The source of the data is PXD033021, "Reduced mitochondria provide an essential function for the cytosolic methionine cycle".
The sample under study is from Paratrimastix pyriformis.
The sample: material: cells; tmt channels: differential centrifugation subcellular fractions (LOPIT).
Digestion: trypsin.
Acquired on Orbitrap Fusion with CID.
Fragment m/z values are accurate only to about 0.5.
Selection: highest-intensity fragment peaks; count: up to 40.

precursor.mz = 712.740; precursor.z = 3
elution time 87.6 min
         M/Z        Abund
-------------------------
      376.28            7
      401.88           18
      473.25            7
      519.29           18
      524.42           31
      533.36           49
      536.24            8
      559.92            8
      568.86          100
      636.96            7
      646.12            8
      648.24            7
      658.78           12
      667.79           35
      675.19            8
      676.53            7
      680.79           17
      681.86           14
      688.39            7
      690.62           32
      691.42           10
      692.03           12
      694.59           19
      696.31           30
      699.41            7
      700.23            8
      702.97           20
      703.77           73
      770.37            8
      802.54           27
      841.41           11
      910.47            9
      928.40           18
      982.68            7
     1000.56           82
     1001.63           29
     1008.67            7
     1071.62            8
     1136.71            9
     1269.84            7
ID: [TMT6plex]-DQILAASHAPTPESIK[TMT6plex] [confident, 99%]
Chemical formula: C89[13C]8H160N22[15N]2O29
Theoretical neutral mass: 2135.1992 Da
Bond coverage: 9 of 15
Source protein: Syntaxin of plants SYP7 (PAPYR_77, A0ABQ8UWP0)
Residues whose order the peaks leave open: D1-Q2, P10-T11, P12-I15
Peaks accounted for:
- 376.28: y1
- 401.88: y5(2+)
- 473.25: b2
- 524.42: b8-H2O(2+)
- 533.36: b8(2+)
- 536.24: y8(2+)
- 559.92: b9-H2O(2+)
- 568.86: b9(2+)
- 648.24: y10(2+)
- 658.78: b11-H2O(2+)
- 667.79: b11(2+)
- 688.39: y4-NH3
- 699.41: b4
- 770.37: b5
- 802.54: y5
- 841.41: b6
- 910.47: b7-H2O
- 928.40: b7
- 982.68: y7-H2O
- 1000.56: y7
- 1001.63: y7 isotope
- 1071.62: y8
- 1136.71: b9